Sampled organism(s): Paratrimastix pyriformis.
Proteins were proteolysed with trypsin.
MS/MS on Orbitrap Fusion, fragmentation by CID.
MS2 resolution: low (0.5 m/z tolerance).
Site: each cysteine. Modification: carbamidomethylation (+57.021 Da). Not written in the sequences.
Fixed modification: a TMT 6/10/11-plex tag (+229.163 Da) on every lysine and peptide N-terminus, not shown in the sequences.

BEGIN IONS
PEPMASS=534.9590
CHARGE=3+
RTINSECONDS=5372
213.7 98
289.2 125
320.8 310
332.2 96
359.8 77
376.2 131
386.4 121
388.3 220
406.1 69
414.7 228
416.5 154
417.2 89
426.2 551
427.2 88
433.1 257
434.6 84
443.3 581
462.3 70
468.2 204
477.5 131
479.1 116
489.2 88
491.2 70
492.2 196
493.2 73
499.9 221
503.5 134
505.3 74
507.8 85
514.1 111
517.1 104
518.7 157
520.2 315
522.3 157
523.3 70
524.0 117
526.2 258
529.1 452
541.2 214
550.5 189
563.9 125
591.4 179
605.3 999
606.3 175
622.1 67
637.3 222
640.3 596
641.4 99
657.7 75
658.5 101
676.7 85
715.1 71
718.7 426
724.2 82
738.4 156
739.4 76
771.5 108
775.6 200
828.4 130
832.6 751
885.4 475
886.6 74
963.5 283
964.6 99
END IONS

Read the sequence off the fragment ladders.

The precursor's neutral mass is 1601.855 Da, given m/z 534.9590 and charge 3+.

Take water plus a proton (19.018) as the start and read the y series from the C-terminus:
y2 289.2: +270.2 = a gap consistent with N + R
y3 426.2: +137.0 = H
y4 541.2: +115.0 = D
y5 640.3: +99.1 = V
y7 828.4: +188.1 = a gap consistent with G + M, or S + T
y8 885.4: +57.0 = G
From: last y ion; to: whole peptide (MH+); difference: 717.5 = a gap consistent with K(+229.16) + M, after taking off the terminal +229.16

Beginning at a proton (1.007), read the b ions from the N-terminus:
b2 492.2: +491.2 = a gap consistent with D + F, or D + M(+15.99), or M + M, or V + Y, after taking off the terminal +229.16
b3 605.3: +113.1 = L/I
b4 718.7: +113.4 = L/I
b5 775.6: +56.9 = G
b6 832.6: +57.0 = G
b7 963.5: +130.9 = M

Combined: [gap 491.2]LLGGMVDH[gap 270.2]. These steps give only the mass of each gap. L = Leu or Ile.

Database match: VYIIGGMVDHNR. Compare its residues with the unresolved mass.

491.2: [+229.1629]-VY, 491.295 by calculation
270.2: NR, 270.144 by calculation
Its calculated mass is 1601.855 Da, and the precursor gives 1601.855.

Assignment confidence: very strong, 99%
Peak annotations:
* 213.7 = y3(2+)
* 289.2 = y2
* 320.8 = y5(2+)
* 359.8 = b4(2+)
* 386.4 = y6(2+)
* 414.7 = y7(2+)
* 426.2 = y3
* 427.2 = y3 13C
* 443.3 = y8(2+)
* 492.2 = b2
* 493.2 = b2 13C
* 499.9 = y9(2+)
* 529.1 = parent-H2O(3+)
* 541.2 = y4
* 605.3 = b3
* 606.3 = b3 13C
* 640.3 = y5
* 641.4 = y5 13C
* 657.7 = b10(2+)
* 715.1 = b11(2+)
* 718.7 = b4
* 775.6 = b5
* 828.4 = y7
* 832.6 = b6
* 885.4 = y8
* 886.6 = y8 13C
* 963.5 = b7
* 964.6 = b7 13C